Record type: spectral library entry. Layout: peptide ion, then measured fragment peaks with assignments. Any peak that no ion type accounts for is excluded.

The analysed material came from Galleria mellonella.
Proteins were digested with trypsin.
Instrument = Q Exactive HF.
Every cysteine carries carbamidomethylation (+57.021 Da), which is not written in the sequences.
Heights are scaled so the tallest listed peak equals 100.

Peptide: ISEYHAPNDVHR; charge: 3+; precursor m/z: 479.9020
201.124	39	b2
209.104	16	int. HA
217.083	7	int. SE
273.134	6	int. YH-CO
295.153	4	y2-NH3
301.130	14	int. YH
312.181	7	y2
369.190	4	y6++
372.167	8	int. YHA
411.247	21	y3
412.163	5	int. EYH-H2O
430.173	9	int. EYH
473.238	16	y8++
517.205	18	int. SEYH
526.276	6	y4
554.770	7	y9++
623.289	3	y5-NH3
640.318	7	y5
662.808	18	y11++
720.343	8	y6-NH3
737.370	100	y6
791.380	4	y7-NH3
808.407	56	y7
945.466	12	y8
1108.537	3	y9
Chance of being right: 0.99

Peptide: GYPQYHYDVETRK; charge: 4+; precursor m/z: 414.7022
389.181	29	int. YPQ
404.263	63	y3
479.236	29	y11+++
524.266	38	y8++
526.240	42	int. PQYH
533.303	64	y4
632.371	96	y5
660.820	20	y10-H2O++
661.315	36	y10-NH3++
747.401	100	y6
804.330	22	int. PQYHYD
910.465	71	y7
Chance of being right: 0.99